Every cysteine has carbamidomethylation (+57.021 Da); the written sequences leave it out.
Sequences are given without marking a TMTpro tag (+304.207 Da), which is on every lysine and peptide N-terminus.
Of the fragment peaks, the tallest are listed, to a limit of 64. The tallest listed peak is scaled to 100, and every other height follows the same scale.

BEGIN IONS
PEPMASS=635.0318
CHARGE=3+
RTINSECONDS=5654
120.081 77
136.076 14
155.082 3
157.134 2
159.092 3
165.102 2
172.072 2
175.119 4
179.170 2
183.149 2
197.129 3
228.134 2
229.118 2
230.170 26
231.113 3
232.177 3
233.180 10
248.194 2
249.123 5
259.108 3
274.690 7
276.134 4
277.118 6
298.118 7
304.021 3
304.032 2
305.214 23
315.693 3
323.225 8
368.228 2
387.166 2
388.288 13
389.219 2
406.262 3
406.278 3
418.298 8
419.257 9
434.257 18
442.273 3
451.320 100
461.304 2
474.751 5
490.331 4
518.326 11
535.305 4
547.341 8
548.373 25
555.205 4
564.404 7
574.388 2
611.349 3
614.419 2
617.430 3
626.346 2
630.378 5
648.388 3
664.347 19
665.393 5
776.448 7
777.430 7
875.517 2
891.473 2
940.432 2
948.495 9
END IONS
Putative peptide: ETEINGFLFPK
Probability: 99%
Modified residues: only the fixed ones
Formula: C77[13C]14H141N15[15N]4O24
Theoretical neutral mass: 1902.0748 Da
Share of listed intensity explained: 55%
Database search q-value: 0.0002
Residues whose order the peaks leave open: F7-F9
Peak annotations: y1+ 451.320 | y2+ 548.373 | y2++ 274.690 | b1+ 434.257 | b2+ 535.305 | b3+ 664.347 | b4+ 777.430 | b5+ 891.473 | b6+ 948.495 | a1+ 406.262 | internal NG 172.072 | internal IN 228.134 | immonium F 120.081 | whole tag 305.214

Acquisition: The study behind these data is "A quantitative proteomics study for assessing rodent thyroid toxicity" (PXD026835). The sample material stems from Rattus norvegicus. Proteins were proteolysed with trypsin. Mass spectrometer Q Exactive HF, fragmentation HCD.